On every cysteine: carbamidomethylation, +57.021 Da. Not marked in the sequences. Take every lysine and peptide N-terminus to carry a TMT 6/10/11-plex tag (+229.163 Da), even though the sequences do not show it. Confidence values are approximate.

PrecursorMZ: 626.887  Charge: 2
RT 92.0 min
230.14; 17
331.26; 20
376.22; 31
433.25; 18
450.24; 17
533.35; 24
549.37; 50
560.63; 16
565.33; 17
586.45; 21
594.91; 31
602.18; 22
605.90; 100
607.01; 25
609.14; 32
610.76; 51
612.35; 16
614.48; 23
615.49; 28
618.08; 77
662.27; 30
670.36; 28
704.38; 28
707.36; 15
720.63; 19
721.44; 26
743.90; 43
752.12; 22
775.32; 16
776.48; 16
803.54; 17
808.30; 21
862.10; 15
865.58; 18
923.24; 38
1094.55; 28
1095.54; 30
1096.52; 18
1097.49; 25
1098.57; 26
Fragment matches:
- y(1), 376.22
- y(2), 433.25
- y(5), 704.38
- y(6), 803.54
- b(2), 450.24
- b(3), 549.37
- b(5), 707.36
- p-H2O²⁺, 618.08
Peptide call: GYVGTLGK
Confidence: 99%
Not ruled out: none
PTMs: only the fixed ones; Molecular formula: C52[13C]8H99N11[15N]2O15; Backbone bonds with an ion: 5 of 7; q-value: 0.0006; Source protein: Echinoderm microtubule-associated protein-like 5 (Eml5, Q8BQM8); Protein's organism: Mus musculus; Residues whose order the peaks leave open: G1-Y2, G4-T5

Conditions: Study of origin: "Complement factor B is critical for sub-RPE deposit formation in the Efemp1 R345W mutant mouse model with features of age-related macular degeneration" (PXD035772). Organism: Mus musculus. Protease: trypsin. For these measurements the instrument was Orbitrap Fusion Lumos and fragmentation was done by CID. Fragments were measured at unit resolution, so match them within 0.5 m/z.